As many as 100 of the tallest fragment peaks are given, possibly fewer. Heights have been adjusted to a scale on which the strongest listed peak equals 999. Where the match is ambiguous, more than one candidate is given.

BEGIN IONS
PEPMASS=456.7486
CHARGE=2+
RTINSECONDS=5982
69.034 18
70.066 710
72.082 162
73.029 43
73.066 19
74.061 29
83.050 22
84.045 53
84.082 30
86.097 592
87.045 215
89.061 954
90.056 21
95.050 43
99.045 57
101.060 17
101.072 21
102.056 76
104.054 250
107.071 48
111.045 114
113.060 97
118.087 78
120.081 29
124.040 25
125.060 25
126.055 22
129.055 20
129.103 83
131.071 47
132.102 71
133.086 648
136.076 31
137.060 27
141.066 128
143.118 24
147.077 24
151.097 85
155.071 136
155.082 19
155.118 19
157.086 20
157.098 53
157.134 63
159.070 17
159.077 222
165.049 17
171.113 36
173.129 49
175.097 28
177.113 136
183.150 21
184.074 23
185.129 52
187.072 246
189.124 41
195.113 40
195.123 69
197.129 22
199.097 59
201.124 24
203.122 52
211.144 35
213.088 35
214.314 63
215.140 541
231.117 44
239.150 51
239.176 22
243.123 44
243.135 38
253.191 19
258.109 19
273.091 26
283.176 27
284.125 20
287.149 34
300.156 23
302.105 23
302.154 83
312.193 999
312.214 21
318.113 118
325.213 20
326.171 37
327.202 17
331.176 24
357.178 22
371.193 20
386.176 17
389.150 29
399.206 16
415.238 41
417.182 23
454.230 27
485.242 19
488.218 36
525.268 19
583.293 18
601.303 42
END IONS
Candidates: {"GEMVALPPV": "99%"}
Calculated mass: 911.4786 Da | Mass error: +4.4 ppm | Share of listed intensity explained: 51% | Bond coverage: 7 of 8 | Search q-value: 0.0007 | Source protein: Kelch repeat and BTB domain-containing protein 2 (KBTBD2, Q8IY47) | Protein's organism: Homo sapiens
Marked peaks:
m/z 118.087: y1
m/z 215.140: y2
m/z 312.193: y3
m/z 187.072: b2
m/z 318.113: b3
m/z 417.182: b4
m/z 488.218: b5
m/z 601.303: b6
m/z 197.129: y2-H2O
m/z 583.293: b6-H2O
m/z 159.077: a2
m/z 143.118: int. VA-CO
m/z 157.134: int. AL-CO
m/z 171.113: int. VA
m/z 183.150: int. LP-CO
m/z 185.129: int. AL
m/z 195.113: int. PP
m/z 203.122: int. MV-CO
m/z 211.144: int. LP
m/z 231.117: int. MV
m/z 302.154: int. MVA
m/z 415.238: int. MVAL
m/z 70.066: Imm-P
m/z 72.082: Imm-V
m/z 84.045: Imm-E-H2O
m/z 86.097: Imm-L/I
m/z 102.056: Imm-E
m/z 104.054: Imm-M

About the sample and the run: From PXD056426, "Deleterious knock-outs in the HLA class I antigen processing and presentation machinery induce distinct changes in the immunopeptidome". Taxon: Homo sapiens. Sample details: strain: HAP1; material: cultured cells; extract: HLA class I immunopeptides (W6/32 immunoprecipitation). Undigested sample; no protease applied. MS instrument: Q Exactive HF | fragmentation: HCD.